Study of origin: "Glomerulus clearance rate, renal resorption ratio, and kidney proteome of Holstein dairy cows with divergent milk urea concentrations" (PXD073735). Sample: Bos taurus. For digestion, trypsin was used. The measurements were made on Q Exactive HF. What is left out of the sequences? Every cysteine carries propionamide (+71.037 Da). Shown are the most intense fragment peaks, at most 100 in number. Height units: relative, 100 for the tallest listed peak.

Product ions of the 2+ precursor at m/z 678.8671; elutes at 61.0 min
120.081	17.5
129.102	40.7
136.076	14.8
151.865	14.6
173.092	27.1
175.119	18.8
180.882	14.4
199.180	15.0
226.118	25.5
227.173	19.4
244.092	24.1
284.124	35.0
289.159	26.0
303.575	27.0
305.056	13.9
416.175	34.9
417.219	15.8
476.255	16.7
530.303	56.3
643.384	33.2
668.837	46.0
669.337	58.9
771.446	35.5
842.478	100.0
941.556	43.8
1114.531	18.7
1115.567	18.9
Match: ATNEVAQLIQGGR
Probability: 99%
Modifications: none
Chemical formula: C56H97N19O20
Theoretical neutral mass: 1355.7157 Da
Matched intensity: 55%
Bond coverage: 9 of 12
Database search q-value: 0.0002
Source protein: Mitochondrial pyruvate carrier 1 (MPC1, Q3ZCG2)
Residues: 85-97
Observed mass: 1355.720 Da
Residues whose order the peaks leave open: A1-T2, N3-E4
Fragment matches: 175.119 y1; 289.159 y3; 417.219 y4; 530.303 y5; 643.384 y6; 771.446 y7; 842.478 y8; 941.556 y9; 173.092 b2; 416.175 b4; 199.180 int. LI-CO; 227.173 int. LI; 244.092 int. NE